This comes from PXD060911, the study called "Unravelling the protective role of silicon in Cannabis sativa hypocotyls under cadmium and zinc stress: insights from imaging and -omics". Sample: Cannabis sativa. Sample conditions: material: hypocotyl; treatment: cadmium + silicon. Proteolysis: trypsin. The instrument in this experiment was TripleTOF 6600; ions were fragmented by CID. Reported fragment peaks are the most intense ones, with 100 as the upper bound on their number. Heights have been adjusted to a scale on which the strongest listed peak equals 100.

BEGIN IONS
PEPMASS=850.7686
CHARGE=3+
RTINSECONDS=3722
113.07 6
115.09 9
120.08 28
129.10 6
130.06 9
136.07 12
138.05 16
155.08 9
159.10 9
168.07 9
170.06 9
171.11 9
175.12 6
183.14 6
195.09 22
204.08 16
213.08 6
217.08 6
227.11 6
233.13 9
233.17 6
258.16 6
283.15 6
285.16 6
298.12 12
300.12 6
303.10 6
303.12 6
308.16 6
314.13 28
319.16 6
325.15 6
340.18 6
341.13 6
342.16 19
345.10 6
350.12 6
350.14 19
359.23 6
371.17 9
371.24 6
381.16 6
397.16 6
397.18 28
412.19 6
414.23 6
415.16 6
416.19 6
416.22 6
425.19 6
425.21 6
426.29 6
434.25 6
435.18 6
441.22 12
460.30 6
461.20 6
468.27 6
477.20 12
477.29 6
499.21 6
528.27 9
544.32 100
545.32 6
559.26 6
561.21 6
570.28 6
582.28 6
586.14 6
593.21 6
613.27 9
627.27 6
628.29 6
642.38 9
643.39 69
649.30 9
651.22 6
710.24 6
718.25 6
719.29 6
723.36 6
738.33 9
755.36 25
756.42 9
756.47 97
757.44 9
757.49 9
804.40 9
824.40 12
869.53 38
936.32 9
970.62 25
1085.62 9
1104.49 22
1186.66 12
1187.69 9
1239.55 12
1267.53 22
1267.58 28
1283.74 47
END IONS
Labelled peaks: 175.12 y1, 544.32 y5, 643.39 y6, 756.47 y7, 1085.62 y10, 1186.66 y11, 1283.74 y12, 195.09 b2, 441.22 b4, 755.36 b6, 1104.49 b9, 1267.53 b10, 477.29 y9-NH3(2+), 738.33 b6-NH3, 824.40 b7-H2O, 285.16 int. VGQ, 314.13 int. PTD, 350.14 int. SFD, 477.20 int. DYPT, 528.27 int. PTDTI, 120.08 imm. F
Hits:
1. GHFVWQSFDYPTDTILVGQALR (99%)
Mods: none
Elemental formula: C119H172N30O33
Calculated mass: 2549.2703 Da
Precursor error: +5.4 ppm
Intensity explained: 45%
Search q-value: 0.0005
Stretches of unproven order: G1-H2, F3-V4, W5-Q6, S7-D9, D13-I15, G18-L21